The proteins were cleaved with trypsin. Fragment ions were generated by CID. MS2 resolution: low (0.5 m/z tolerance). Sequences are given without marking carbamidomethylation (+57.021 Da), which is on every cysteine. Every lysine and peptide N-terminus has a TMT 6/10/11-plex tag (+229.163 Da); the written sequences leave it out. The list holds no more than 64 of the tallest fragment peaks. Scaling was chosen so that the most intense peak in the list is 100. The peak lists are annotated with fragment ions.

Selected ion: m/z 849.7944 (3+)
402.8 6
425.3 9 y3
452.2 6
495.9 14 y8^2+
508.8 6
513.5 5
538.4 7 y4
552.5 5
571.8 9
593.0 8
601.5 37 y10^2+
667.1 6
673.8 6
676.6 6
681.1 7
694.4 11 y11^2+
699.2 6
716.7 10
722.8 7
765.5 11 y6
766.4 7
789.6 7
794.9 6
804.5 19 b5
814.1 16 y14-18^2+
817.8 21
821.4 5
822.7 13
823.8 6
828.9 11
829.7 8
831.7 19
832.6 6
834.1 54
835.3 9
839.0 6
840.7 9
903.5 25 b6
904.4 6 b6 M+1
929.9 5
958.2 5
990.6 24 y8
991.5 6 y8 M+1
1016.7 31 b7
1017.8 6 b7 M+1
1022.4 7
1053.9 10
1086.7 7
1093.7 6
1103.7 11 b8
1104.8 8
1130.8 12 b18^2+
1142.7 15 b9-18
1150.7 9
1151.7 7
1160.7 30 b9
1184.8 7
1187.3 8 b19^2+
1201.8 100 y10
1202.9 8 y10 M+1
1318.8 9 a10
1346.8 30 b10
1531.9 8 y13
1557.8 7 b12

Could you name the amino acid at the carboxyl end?
R, that is, arginine.

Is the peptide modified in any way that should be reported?
No, there is none to report.

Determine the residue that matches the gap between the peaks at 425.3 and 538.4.
The step is 113.1; leucine or isoleucine (L/I) has residue mass 113.1 and matches it.

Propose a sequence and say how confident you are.
#1 QVSMEVISGWPNPQNLLHIR - near certain

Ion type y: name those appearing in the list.
y3, y4, y6, y8, y10, y11 and y13.

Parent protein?
Glycosylated lysosomal membrane protein (Glmp, Q9JHJ3), residues 40 to 59.

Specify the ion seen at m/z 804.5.
For m/z 804.5, the assignment is b5: the first 5 residues (QVSME), charge 1+.